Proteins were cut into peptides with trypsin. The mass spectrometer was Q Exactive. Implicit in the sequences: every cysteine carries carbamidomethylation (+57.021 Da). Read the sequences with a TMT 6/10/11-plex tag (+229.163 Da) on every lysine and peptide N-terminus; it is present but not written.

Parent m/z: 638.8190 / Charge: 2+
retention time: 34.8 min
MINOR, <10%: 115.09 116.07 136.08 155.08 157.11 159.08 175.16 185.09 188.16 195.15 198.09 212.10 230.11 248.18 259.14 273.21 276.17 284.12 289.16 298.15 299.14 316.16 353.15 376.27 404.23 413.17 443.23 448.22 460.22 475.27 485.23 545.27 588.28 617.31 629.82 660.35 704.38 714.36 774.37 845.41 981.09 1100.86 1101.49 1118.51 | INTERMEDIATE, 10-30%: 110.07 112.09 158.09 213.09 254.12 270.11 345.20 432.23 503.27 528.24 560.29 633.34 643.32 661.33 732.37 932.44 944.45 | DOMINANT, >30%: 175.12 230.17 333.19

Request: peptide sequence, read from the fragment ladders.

The 2+ precursor at m/z 638.8190 corresponds to a neutral mass of 1275.623 Da.

Reading from the C-terminal end, the y series starts at water plus a proton (19.018):
y1 175.12: +156.10 = R
y2 276.17: +101.05 = T
y3 333.19: +57.02 = G
y4 448.22: +115.03 = perhaps D
y5 545.27: +97.05 = P
y? 774.37: +229.10 = maybe Q + T; order not shown
y? 845.41: +71.04 = A
y? 932.44: +87.03 = S
Remainder from the last y ion to MH+: 344.19 = D with the terminal +229.16

The b ions, taken from the N-terminus, build up from a proton (1.007):
b1 345.20: +344.19 = D with the terminal +229.16
b2 432.23: +87.03 = S
b3 503.27: +71.04 = A
b4 560.29: +57.02 = G
b5 661.33: +101.04 = T
b6 732.37: +71.04 = A
b8 944.45: +212.08 = maybe D + P; order not shown
From the last b ion to the whole peptide (MH+, less water): 314.17 = an unresolved gap

From these steps alone: DSAGTAP[115.03]GTR.

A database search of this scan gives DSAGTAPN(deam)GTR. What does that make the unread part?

115.03 = N(deam) (calculated 115.027)
The whole peptide comes to 1275.626 Da, against 1275.623 measured.

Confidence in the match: 0.99
Matched peaks:
  175.12 y1
  276.17 y2
  333.19 y3
  448.22 y4
  545.27 y5
  774.37 y8
  845.41 y9
  932.44 y10
  345.20 b1
  432.23 b2
  503.27 b3
  560.29 b4
  661.33 b5
  732.37 b6
  944.45 b8
  157.11 y1-H2O
  158.09 y1-NH3
  259.14 y2-NH3
  316.16 y3-NH3
  528.24 y5-NH3
  643.32 b5-H2O
  714.36 b6-H2O
  404.23 a2
  475.27 a3
  633.34 a5
  704.38 a6
  629.82 precursor-H2O^2+
  159.08 internal SA
  185.09 internal PN(deam)-CO
  212.10 internal AGT-H2O
  213.09 internal PN(deam)
  230.11 internal AGT
  270.11 internal PN(deam)G
  284.12 internal APN(deam)
  112.09 Imm-R-NH3
  230.17 tag ion